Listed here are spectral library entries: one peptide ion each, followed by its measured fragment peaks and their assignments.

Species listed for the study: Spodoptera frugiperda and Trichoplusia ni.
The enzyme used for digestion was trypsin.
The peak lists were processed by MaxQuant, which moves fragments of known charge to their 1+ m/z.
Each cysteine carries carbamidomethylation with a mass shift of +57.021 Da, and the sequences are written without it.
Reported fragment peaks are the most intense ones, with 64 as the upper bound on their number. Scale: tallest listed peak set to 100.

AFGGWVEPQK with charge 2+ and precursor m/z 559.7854
900.459 -> 100 = y8; 372.224 -> 71 = y3; 191.118 -> 68 = a2
120.081 -> 45 = imm(F); 600.335 -> 20 = y5; 219.113 -> 19 = b2
843.436 -> 16 = y7; 501.265 -> 14 = y4; 483.257 -> 14 = y4-H2O
226.118 -> 12 = internal PQ; 786.419 -> 11 = y6; 875.519 -> 10
159.092 -> 8 = imm(W); 301.130 -> 8 = internal GGW; 215.138 -> 8
147.113 -> 6 = y1; 774.476 -> 6; 529.245 -> 6
874.515 -> 5; 129.102 -> 5 = y1-H2O; 773.472 -> 4
491.241 -> 4; 205.097 -> 4 = internal FG; 262.119 -> 3 = internal FGG
400.199 -> 3 = internal GGWV; 191.138 -> 2; 337.187 -> 2
420.203 -> 2; 276.134 -> 2 = b3; 275.171 -> 2 = y2
130.086 -> 2 = y1-NH3; 147.397 -> 2; 175.119 -> 2
354.214 -> 2 = y3-H2O; 891.455 -> 2; 147.389 -> 2
883.431 -> 2 = y8-NH3; 187.107 -> 2; 942.492 -> 2
187.087 -> 2; 827.456 -> 2; 1006.488 -> 2
244.166 -> 2; 203.120 -> 2; 198.130 -> 1
231.111 -> 1; 551.480 -> 1; 257.160 -> 1 = y2-H2O
229.117 -> 1 = internal VE; 197.130 -> 1; 136.075 -> 1
140.215 -> 1
Certainty: 0.99

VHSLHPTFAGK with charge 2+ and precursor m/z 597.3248
1193.602 -> 100; 957.511 -> 54 = y9; 237.135 -> 32 = b2
620.343 -> 30 = y6; 1094.577 -> 24 = y10; 870.370 -> 18
357.071 -> 16; 211.145 -> 12; 166.061 -> 12
220.107 -> 12; 359.067 -> 12; 435.691 -> 11
1080.515 -> 9; 733.312 -> 7; 275.171 -> 6 = y3
757.389 -> 5 = y7; 204.134 -> 5 = y2; 175.118 -> 5
574.314 -> 5 = b5; 489.235 -> 4; 209.140 -> 4 = a2
546.317 -> 4 = a5; 588.315 -> 4 = parent-H2O 2+; 147.113 -> 4 = y1
269.065 -> 4; 183.150 -> 3; 489.893 -> 3
215.117 -> 3; 153.972 -> 3; 132.674 -> 3
157.426 -> 2
Certainty: 0.99